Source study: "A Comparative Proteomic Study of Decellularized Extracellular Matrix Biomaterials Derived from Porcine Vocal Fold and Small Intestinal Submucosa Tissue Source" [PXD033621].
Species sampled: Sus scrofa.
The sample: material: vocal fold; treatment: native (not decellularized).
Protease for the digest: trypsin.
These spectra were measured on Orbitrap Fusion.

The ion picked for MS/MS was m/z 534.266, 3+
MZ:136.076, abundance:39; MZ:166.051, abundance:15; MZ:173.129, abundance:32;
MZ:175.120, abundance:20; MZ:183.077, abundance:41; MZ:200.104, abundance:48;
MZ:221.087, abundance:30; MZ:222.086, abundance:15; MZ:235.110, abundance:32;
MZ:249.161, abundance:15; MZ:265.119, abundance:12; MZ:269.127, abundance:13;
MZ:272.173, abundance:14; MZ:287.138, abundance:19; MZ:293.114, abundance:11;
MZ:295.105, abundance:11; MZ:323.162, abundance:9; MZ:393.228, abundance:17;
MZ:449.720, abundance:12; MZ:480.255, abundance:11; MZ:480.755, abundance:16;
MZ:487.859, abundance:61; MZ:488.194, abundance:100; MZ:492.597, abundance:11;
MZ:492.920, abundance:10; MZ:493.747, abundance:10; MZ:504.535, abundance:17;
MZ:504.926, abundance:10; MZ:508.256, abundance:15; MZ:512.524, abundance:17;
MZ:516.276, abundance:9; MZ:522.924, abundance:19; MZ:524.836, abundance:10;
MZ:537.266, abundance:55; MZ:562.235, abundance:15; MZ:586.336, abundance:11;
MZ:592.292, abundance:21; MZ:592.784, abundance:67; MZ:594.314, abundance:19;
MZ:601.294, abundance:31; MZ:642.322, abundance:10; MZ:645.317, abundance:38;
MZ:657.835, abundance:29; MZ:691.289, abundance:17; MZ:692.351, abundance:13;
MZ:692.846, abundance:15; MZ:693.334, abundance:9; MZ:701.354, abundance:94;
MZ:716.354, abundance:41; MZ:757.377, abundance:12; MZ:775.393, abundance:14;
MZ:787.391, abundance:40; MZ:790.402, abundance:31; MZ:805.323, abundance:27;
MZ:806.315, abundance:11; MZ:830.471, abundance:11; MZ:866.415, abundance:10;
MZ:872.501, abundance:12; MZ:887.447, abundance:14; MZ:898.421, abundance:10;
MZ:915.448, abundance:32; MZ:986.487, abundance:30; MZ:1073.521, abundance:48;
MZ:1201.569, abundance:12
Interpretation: AQSLQSAQAAHDAFR
Assignment confidence: 99%
Alternative assignments: none found
Labelled peaks:
y1+: 175.120
b2-NH3+: 183.077
b2+: 200.104
b3-H2O+: 269.127
b3+: 287.138
y5++: 323.162
y3+: 393.228
y8-NH3++: 449.720
y9++: 493.747
y4+: 508.256
y10++: 537.266
y11-H2O++: 592.292
y11-NH3++: 592.784
y11++: 601.294
y5+: 645.317
y12++: 657.835
y13-H2O++: 692.351
y13-NH3++: 692.846
y13++: 701.354
y6+: 716.354
y7+: 787.391
y8-NH3+: 898.421
y8+: 915.448
y9+: 986.487
y10+: 1073.521
y11+: 1201.569